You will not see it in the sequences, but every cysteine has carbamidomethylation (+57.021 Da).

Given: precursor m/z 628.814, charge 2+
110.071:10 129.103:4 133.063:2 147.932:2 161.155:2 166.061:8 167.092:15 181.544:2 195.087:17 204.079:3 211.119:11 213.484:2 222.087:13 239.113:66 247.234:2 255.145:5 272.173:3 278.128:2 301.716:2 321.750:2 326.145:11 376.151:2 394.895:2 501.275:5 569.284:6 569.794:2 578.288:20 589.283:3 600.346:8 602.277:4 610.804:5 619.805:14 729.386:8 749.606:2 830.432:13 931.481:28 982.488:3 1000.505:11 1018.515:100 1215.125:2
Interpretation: THSTTEVTQPR
Reliability: 99%
Modified residues: none; Matched intensity: 75%; Backbone bonds with an ion: 8 of 10; Species: Homo sapiens
Assignments: [(272.173, "y2"), (501.275, "y4"), (600.346, "y5"), (729.386, "y6"), (830.432, "y7"), (931.481, "y8"), (1018.515, "y9"), (578.288, "y10²⁺"), (239.113, "b2"), (326.145, "b3"), (255.145, "y2-NH3"), (1000.505, "y9-H2O"), (569.284, "y10-H2O²⁺"), (211.119, "a2"), (619.805, "precursor-H2O²⁺"), (110.071, "Imm-H")]

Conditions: The sample is from Homo sapiens. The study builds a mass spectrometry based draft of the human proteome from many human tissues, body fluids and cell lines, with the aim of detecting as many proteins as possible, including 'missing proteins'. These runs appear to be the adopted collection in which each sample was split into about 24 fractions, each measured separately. Dissociation method: HCD.